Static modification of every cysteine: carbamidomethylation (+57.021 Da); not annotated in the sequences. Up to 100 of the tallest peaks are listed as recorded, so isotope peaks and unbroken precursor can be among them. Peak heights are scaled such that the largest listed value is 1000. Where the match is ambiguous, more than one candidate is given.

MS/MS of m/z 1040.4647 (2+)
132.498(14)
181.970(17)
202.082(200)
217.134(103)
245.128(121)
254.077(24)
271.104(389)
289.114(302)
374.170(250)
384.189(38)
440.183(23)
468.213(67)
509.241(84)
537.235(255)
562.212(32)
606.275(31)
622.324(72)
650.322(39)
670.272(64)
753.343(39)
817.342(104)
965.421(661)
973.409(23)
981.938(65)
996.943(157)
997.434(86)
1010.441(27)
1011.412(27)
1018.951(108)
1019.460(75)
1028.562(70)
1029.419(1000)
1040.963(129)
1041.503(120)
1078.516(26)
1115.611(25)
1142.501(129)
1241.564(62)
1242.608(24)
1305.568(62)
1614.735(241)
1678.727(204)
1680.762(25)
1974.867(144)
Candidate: SNSLPFEYIPDFSDM[Oxidation]SSK
Confidence in the match: confident
Lower-ranked matches: none found
Mods: oxidation on M15
Intensity explained: 82%
Bond coverage: 10 of 17
Observed mass: 2078.915 Da
Residues the ladder does not order: P5-E7, P10-D11, S13-D14, M15-K18
Annotation:
| m/z | ion |
|---|---|
| 1029.419 | y9 |
| 965.421 | y9-CH4SO |
| 271.104 | b3-H2O |
| 289.114 | b3 |
| 537.235 | int. PFEY |
| 374.170 | int. PFE |
| 1614.735 | y14-CH4SO |
| 1678.727 | y14 |
| 202.082 | b2 |
| 996.943 | y17(2+) |
| 1974.867 | y17-H2O |
| 1142.501 | y10 |
| 245.128 | int. PF |
| 817.342 | y7 |
| 217.134 | int. PF-CO |
| 468.213 | y4 |
| 670.272 | y6 |
| 1241.564 | y11-CH4SO |
| 1305.568 | y11 |
| 650.322 | int. PFEYI |
| 753.343 | y7-CH4SO |
| 384.189 | b4-H2O |
| 562.212 | int. PDFSD |
| 606.275 | y6-CH4SO |
| 1011.412 | y9-H2O |
| 440.183 | int. FEY |

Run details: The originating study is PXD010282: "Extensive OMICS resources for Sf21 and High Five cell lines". The study covers Spodoptera frugiperda and Trichoplusia ni. Sample details: strain: High Five; material: cells; extract: tryptic peptides, high pH reversed-phase prefractionated; method: MaxQuant Andromeda peak list, HCD FTMS. The peptides result from digestion with trypsin. Fragment peaks have been charge-reduced to 1+ wherever their charge could be determined.